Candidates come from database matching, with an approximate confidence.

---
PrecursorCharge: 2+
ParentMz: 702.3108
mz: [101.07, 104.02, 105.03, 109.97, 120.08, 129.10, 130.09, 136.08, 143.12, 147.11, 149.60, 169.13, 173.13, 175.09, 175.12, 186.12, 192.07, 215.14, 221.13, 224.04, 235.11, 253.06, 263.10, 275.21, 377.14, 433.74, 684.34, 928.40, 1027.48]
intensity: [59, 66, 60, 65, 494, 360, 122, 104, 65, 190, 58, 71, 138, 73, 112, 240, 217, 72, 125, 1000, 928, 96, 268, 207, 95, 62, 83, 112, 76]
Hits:
#1 DFNVEDYMDKK | very high
Modifications: none
Theoretical neutral mass: 1402.6075 Da
Cleavages seen: 6 of 10
Protein: 3-oxoacyl-[acyl-carrier-protein] synthase 2 (fabF, O34340)
Residues: 56-66
Protein's organism: Bacillus subtilis
Assigned peaks:
F immonium 120.08
y1-H2O 129.10
y1-NH3 130.09
Y immonium 136.08
y1 147.11
a2 235.11
b2 263.10
y2 275.21
b3 377.14
y5 684.34
y7 928.40
y8 1027.48

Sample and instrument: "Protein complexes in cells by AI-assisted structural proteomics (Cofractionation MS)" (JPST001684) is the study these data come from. The biological source of the sample is Bacillus subtilis subsp. subtilis str. 168. Recorded for this sample: strain: 168. The proteins were cleaved with trypsin. Mass spectrometer: Q Exactive.